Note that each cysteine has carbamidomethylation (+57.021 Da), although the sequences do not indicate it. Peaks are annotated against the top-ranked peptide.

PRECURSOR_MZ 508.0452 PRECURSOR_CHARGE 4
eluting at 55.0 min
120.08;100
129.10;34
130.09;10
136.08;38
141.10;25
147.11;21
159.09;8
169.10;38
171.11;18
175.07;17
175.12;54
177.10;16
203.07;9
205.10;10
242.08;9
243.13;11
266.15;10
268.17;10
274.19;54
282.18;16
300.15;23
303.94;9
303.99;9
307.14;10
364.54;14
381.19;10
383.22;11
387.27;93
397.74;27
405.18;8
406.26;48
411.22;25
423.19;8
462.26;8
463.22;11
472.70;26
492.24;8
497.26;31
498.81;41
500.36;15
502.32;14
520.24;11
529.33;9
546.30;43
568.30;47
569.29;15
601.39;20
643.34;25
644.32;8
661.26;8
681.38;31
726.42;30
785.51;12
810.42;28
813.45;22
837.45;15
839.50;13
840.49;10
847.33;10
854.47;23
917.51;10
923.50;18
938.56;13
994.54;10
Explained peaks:
- 175.12: y1+
- 268.17: int VPA
- 282.18: int S(-h2o)IV
- 364.54: y10+++
- 383.22: y3+
- 411.22: int PALE
- 462.26: y8++
- 497.26: y4+
- 529.33: b5+
- 546.30: y10++
- 568.30: y5+
- 681.38: y6+
- 726.42: b7+
- 810.42: y7+
- 839.50: b8+
- 923.50: y8+
- 938.56: b9+
- 994.54: y9+
Rank 1: KISSIQS(-h2o)IVPALEIANAHR
Conf.: 75%
Other contenders: KIS(-h2o)SIQSIVPALEIANAHR (5%); KISS(-h2o)IQSIVPALEIANAHR (5%); something else (15%)
The peaks do not settle the modification site.
Source protein: 60 kDa heat shock protein, mitochondrial (HSPD1, P10809)

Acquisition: organism=Homo sapiens. Conditions of this sample: run type: blank. Cleavage enzyme: trypsin. Instrument used: Q Exactive HF. Fragmentation used: HCD.